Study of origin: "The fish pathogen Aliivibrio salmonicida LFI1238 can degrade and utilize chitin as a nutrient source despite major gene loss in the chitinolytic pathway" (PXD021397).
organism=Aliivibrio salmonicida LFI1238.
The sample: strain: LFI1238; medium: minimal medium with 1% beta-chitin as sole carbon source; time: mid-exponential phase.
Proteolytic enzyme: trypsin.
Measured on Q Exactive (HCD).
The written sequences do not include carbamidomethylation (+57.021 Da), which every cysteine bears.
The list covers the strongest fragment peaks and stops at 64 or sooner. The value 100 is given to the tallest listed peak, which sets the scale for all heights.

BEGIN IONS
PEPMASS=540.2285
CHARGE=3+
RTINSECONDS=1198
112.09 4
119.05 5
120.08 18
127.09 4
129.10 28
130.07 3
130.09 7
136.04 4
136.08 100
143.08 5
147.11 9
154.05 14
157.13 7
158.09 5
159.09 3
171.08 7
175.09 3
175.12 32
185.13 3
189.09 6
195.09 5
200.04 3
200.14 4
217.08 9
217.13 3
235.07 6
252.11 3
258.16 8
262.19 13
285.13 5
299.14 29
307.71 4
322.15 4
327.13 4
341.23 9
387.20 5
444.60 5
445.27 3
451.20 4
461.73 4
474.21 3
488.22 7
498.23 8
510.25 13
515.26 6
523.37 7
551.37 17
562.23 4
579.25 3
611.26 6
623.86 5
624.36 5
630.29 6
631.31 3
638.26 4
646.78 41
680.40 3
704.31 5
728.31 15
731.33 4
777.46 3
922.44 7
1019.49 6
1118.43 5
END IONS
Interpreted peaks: 175.12 = y1, 704.31 = y5, 488.22 = y7(2+), 611.26 = y9(2+), 646.78 = y10(2+), 728.31 = y11(2+), 327.13 = b2, 158.09 = y1-17, 638.26 = y10-17(2+), 299.14 = a2, 474.21 = int AMDR, 112.09 = immonium R-17, 136.08 = immonium Y, 159.09 = immonium W
Candidates, best first:
- YYAMDRDNNWDR | 99%
Modifications: none | Matched intensity: 44% | Cleavages seen: 6 of 11 | From protein: 2,3-bisphosphoglycerate-independent phosphoglycerate mutase (gpmI, B6EHF5) | Organism: Aliivibrio salmonicida | Observed mass: 1617.664 Da
Probable co-eluting peptide: ALRPLPEKFHGLTDQEM[Oxidation]R, charge 4, m/z 539.28; its peaks: 185.13 = b2, 322.15 = y2, 341.23 = b3, 451.20 = y3, 551.37 = b5, 579.25 = y4, 777.46 = b7